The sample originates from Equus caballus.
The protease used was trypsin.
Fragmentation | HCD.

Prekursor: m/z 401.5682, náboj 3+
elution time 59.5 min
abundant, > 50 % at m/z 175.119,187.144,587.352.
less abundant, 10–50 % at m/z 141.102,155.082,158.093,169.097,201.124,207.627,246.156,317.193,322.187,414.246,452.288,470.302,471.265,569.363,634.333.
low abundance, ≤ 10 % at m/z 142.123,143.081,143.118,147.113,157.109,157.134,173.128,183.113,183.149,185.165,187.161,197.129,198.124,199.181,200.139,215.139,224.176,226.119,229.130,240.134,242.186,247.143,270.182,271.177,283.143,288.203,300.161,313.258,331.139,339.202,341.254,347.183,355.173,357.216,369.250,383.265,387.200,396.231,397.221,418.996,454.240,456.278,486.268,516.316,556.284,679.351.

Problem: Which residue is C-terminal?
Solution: R, arginine.

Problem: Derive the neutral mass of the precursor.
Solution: 1201.683 Da, from (m/z − 1.00728) × 3.

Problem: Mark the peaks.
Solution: int(PA-CO) = 141.102; int(AA) = 143.081; int(GP) = 155.082; y1-H2O = 157.109; y1-NH3 = 158.093; int(PA) = 169.097; y1 = 175.119; a2 = 201.124; y4++ = 207.627; int(GPA) = 226.119; y2-NH3 = 229.130; int(PAA) = 240.134; int(IK) = 242.186; y2 = 246.156; y3 = 317.193; b3-H2O = 339.202; int(KLV) = 341.254; b3 = 357.216; y4-NH3 = 397.221; y4 = 414.246; b4-H2O = 452.288; y5-NH3 = 454.240; b4 = 470.302; y5 = 471.265; b5 = 569.363; y6 = 634.333

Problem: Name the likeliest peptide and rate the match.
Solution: DIKLVYGPAAR, high

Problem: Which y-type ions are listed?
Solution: y1, y2, y3, y4, y5 and y6.

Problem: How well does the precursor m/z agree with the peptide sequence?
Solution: Using the theoretical m/z of 401.5679, one obtains an error of +0.7 ppm.

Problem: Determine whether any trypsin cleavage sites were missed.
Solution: The number of missed sites is 1: after K3.

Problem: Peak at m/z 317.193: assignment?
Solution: The ion at m/z 317.193 is y3, corresponding to the last 3 residues (AAR), charge 1+.